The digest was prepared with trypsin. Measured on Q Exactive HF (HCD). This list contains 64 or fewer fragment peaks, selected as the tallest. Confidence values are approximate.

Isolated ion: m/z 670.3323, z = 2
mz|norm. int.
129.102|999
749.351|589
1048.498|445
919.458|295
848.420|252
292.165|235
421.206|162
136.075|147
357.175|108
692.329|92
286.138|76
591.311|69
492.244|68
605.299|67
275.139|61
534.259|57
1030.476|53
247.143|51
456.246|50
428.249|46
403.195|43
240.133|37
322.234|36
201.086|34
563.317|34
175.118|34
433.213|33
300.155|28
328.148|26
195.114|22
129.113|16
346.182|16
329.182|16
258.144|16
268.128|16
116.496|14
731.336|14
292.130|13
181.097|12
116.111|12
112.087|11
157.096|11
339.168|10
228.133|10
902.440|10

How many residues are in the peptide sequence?
Residues: 14.

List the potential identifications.
YKEAVGSATSGGGR - 99%

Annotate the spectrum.
112.087 [R-NH3 immonium], 129.102 [VG-CO internal], 129.113 [R immonium], 136.075 [Y immonium], 157.096 [VG internal], 175.118 [y1], 201.086 [EA internal], 228.133 [AVG internal], 240.133 [KE-H2O internal], 258.144 [KE internal], 275.139 [b2-NH3], 292.165 [b2], 300.155 [EAV internal], 329.182 [KEA internal], 346.182 [y4], 357.175 [EAVG internal], 403.195 [b3-H2O], 421.206 [b3], 428.249 [KEAV internal], 433.213 [y5], 492.244 [b4], 534.259 [y6], 563.317 [a5], 591.311 [b5], 605.299 [y7], 692.329 [y8], 731.336 [y9-H2O], 749.351 [y9], 848.420 [y10], 919.458 [y11], 1048.498 [y12]

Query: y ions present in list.
y1, y4, y5, y6, y7, y8, y9, y10, y11 and y12.

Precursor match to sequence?
With a calculated m/z of 670.3337, the error comes to -2.0 ppm.